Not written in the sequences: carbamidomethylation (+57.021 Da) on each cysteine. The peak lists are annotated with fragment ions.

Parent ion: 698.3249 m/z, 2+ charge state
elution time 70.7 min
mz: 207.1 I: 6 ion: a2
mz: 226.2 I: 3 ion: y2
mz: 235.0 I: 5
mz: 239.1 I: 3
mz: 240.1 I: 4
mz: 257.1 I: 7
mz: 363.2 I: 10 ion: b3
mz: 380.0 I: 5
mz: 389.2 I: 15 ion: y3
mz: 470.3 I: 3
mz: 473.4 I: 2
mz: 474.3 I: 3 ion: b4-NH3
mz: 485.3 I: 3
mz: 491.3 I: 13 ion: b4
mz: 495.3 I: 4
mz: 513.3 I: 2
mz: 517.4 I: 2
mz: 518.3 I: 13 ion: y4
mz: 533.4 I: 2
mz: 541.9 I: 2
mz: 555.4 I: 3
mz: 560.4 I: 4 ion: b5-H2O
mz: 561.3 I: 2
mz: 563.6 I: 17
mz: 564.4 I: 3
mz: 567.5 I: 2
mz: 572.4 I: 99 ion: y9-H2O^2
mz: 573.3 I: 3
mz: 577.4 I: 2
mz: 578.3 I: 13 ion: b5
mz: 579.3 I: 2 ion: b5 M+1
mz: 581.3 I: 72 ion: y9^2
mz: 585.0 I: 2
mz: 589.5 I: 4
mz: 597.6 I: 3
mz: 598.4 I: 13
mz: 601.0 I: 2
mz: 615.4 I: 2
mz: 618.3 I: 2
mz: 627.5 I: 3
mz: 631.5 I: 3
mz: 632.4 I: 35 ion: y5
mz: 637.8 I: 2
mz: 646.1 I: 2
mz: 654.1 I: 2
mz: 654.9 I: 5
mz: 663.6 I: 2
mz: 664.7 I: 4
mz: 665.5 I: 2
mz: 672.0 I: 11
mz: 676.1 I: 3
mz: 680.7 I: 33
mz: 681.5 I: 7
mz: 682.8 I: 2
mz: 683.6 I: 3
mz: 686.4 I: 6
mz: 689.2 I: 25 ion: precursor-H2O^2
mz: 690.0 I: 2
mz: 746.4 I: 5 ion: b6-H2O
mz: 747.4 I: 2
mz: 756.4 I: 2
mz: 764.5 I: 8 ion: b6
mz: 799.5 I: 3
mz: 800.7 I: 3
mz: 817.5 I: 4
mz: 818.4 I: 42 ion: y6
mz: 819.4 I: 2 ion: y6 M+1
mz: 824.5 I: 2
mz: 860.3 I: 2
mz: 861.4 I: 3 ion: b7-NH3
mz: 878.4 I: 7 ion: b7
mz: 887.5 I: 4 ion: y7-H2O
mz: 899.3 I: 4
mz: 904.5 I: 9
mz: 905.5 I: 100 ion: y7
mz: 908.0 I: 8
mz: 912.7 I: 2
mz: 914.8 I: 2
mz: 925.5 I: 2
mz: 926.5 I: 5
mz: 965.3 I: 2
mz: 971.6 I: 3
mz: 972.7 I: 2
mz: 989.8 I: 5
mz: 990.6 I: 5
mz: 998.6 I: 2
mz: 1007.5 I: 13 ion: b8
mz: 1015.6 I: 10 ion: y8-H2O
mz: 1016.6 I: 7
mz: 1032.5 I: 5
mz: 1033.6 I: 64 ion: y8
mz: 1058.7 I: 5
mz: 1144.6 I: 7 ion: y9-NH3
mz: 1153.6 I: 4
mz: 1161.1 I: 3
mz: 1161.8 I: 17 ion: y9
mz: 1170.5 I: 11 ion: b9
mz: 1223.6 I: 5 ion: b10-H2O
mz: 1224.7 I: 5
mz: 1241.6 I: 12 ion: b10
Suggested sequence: SFQQSWNEYAK[Label:13C(6)15N(2)] [99%]
Modified residues: a heavy SILAC label on K11; Chemical formula: C57[13C]6H86N14[15N]2O20; Monoisotopic mass: 1394.6346 Da; Precursor mass error: +0.4 ppm; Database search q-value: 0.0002; Taxon: Staphylococcus aureus; Measured neutral mass: 1394.635 Da; Order not shown by the fragments: S1-F2

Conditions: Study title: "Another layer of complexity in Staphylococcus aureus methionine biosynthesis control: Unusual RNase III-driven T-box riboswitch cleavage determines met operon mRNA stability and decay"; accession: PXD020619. Biological source: Staphylococcus aureus subsp. aureus str. Newman. Cleaved with trypsin. Fragment ions were generated by CID. Expect fragment mass errors of up to 0.5 m/z.